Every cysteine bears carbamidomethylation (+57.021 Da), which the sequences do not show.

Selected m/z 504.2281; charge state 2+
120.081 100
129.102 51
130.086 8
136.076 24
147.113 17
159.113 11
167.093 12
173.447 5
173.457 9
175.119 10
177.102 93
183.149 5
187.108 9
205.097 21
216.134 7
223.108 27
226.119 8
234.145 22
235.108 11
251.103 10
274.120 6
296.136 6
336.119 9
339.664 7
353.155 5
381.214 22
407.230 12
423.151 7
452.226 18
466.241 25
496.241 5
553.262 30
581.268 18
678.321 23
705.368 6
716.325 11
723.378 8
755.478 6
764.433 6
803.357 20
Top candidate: GFSYGDFSK - 0.99
Mods: none
Calculated monoisotopic mass: 1006.4396 Da
Matched intensity: 71%
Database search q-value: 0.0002
Protein's organism: Fusobacterium nucleatum
Explained peaks: immonium F (120.08), y1-H2O (129.10), y1-NH3 (130.09), immonium Y (136.08), y1 (147.11), a2 (177.10), b2 (205.10), y2-H2O (216.13), int SY-CO (223.11), y2 (234.15), int FS (235.11), int SY (251.10), b3-H2O (274.12), int YGD (336.12), y3 (381.21), int SYGD (423.15), y4 (496.24), y5 (553.26), y6 (716.33), y7 (803.36)

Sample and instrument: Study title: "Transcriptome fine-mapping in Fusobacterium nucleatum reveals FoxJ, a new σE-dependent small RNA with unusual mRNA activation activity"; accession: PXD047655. The sample analysed here came from Fusobacterium nucleatum subsp. nucleatum ATCC 23726. Protease: trypsin. Spectra from Orbitrap Fusion, fragmentation method HCD.